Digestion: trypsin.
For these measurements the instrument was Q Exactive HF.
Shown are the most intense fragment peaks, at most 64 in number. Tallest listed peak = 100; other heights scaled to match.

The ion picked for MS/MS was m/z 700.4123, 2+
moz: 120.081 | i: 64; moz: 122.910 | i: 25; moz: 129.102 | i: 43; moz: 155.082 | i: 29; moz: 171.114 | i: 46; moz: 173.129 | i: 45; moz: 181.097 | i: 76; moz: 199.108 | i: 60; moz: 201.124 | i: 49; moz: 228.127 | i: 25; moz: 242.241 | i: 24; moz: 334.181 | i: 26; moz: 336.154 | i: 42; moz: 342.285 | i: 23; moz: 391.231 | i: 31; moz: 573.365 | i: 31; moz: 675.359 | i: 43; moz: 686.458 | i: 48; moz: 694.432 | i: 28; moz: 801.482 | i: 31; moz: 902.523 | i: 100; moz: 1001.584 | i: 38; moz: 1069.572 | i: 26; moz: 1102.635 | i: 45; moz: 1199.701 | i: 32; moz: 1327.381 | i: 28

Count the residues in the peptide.
A total of 13 residues.

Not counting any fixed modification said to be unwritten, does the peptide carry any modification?
None to report.

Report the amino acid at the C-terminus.
Threonine [T].

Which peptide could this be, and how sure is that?
VTPTVTDIIIRAT - high

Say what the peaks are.
a2 = 173.129 | b2 = 201.124 | y5 = 573.365 | y6 = 686.458 | y7 = 801.482 | y8 = 902.523 | y9 = 1001.584 | y10 = 1102.635 | y11 = 1199.701